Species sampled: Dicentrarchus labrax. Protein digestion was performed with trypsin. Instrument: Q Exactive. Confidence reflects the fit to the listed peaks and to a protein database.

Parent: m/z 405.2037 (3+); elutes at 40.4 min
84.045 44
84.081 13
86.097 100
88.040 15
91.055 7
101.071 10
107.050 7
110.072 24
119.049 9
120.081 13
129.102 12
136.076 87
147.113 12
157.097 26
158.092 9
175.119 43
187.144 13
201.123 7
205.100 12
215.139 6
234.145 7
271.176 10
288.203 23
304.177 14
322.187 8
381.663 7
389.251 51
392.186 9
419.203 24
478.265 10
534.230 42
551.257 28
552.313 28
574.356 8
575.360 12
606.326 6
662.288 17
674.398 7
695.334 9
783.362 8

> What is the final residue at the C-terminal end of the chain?
That is arginine (R).

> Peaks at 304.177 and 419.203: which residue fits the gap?
The two peaks differ by 115.026; this matches aspartate (D), residue mass 115.027.

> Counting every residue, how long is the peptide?
Residue count: 9.

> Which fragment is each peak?
175.119 y1, 288.203 y2, 389.251 y3, 552.313 y4, 304.177 b2, 419.203 b3, 534.230 b4, 662.288 b5, 158.092 y1-17, 271.176 y2-17, 187.144 int(TL-28), 215.139 int(TL), 84.045 Imm-Q-17, 86.097 Imm-L/I, 88.040 Imm-D, 101.071 Imm-Q, 120.081 Imm-F, 136.076 Imm-Y

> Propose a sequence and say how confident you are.
RFDDQYTLR
Est. probability: 99%